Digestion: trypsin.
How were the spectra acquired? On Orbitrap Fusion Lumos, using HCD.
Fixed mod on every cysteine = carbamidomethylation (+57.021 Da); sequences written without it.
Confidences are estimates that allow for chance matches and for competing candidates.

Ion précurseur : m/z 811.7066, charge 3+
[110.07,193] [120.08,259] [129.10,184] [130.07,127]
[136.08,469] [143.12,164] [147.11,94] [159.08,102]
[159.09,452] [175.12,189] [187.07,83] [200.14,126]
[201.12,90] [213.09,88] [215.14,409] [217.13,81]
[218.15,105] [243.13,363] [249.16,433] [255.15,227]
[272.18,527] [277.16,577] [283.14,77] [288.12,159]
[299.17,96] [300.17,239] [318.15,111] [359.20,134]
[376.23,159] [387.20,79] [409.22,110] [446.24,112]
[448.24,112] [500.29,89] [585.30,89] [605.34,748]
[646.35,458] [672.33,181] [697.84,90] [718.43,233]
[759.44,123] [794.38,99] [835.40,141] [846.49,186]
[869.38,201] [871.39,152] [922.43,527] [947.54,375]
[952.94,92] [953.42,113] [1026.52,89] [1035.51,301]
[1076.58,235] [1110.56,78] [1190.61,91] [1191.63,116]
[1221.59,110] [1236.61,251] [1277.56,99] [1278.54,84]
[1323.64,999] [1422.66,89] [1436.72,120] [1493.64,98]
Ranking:
1) LETGEYNGFSNWISYSHTEAK (firm, 99%)
Modified residues: none
Calculated monoisotopic mass: 2432.0921 Da
Precursor mass error: +2.4 ppm
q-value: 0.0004
Marked peaks: 110.07 -> imm. H; 120.08 -> imm. F; 129.10 -> y1-H2O; 136.08 -> imm. Y; 147.11 -> y1; 159.09 -> imm. W; 201.12 -> y2-NH3; 215.14 -> a2; 218.15 -> y2; 243.13 -> b2; 288.12 -> internal ETG; 448.24 -> y4; 585.30 -> y5; 672.33 -> y6; 835.40 -> y7; 922.43 -> y8; 1035.51 -> y9; 1221.59 -> y10; 1422.66 -> y12
Likely co-fragmented peptide: WLSCETQLPVSFR, 2+, precursor 811.91. Ions: 175.12 -> y1; 300.17 -> b2; 387.20 -> b3; 409.22 -> y3; 605.34 -> y5; 718.43 -> y6; 846.49 -> y7; 947.54 -> y8; 1076.58 -> y9; 1236.61 -> y10; 1323.64 -> y11; 1436.72 -> y12